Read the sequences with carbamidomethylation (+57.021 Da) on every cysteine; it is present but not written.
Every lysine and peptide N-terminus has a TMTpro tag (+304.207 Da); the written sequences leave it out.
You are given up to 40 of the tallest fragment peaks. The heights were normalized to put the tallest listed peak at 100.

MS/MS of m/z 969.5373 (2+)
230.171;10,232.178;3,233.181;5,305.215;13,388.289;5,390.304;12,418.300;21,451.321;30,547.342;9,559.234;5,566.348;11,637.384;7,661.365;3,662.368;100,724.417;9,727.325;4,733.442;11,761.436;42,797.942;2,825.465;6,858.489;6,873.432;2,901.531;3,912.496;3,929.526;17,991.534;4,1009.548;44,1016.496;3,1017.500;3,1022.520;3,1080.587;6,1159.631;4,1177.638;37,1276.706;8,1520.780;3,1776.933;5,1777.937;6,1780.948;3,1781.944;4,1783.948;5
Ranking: {"IEDVPAPSTSADK": "confident, 99%"}
Mods: only the fixed ones; Precursor error: -0.1 ppm; Matched intensity: 86%; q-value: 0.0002; Protein match: Nuclear autoantigenic sperm protein (NASP, P49321); Species: Homo sapiens; Residues the ladder does not order: none
Matched peaks:
451.321 y1
566.348 y2
637.384 y3
724.417 y4
825.465 y5
912.496 y6
1009.548 y7
1080.587 y8
1177.638 y9
1276.706 y10
1520.780 y12
418.300 b1
547.342 b2
662.368 b3
761.436 b4
858.489 b5
929.526 b6
991.534 y7-H2O
1159.631 y9-H2O
390.304 a1
733.442 a4
901.531 a6
559.234 int PSTSAD
305.215 intact tag

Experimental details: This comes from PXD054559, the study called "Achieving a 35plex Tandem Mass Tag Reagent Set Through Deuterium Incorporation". Sample organism: Homo sapiens. Sample details: material: cells. enzyme=trypsin. Frag. method: HCD.